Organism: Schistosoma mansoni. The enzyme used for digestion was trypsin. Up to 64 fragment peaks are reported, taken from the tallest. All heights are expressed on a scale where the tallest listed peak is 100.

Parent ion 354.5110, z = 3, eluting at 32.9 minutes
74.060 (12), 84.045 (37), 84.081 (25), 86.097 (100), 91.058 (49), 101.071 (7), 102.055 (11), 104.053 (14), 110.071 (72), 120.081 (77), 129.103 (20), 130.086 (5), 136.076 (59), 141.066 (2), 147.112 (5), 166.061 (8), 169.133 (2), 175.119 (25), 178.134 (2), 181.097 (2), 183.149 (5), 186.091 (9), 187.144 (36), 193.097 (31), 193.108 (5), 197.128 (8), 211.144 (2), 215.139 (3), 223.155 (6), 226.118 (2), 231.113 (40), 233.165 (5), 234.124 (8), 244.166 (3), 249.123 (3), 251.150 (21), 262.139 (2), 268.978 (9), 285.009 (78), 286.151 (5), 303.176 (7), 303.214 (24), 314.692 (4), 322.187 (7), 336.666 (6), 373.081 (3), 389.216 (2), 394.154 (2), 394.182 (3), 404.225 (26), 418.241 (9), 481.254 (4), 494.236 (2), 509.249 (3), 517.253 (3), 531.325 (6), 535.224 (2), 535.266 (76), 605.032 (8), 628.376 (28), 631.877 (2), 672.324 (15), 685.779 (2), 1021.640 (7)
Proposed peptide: EFLHMTQR
Probability: 0.99
PTMs: none; Monoisotopic mass: 1060.5124 Da; Precursor mass error: -1.2 ppm; Bonds covered: 5 of 7; Protein match: Large ribosomal subunit protein eL38 (A0A5K4FC25); Species: Schistosoma mansoni; Order taken from the database: E1-L3
Peak labels: 86.097 imm L/I, 120.081 imm F, 535.266 y(4), 110.071 imm H, 84.045 imm E-H2O, 404.225 y(3), 175.119 y(1), 251.150 internal LH, 672.324 y(5), 104.053 imm M, 74.060 imm T, 102.055 a(1), 101.071 imm Q, 303.176 y(2), 336.666 y(5)++, 223.155 internal LH-CO, 286.151 y(2)-NH3, 517.253 y(4)-H2O, 249.123 a(2), 509.249 b(4)-H2O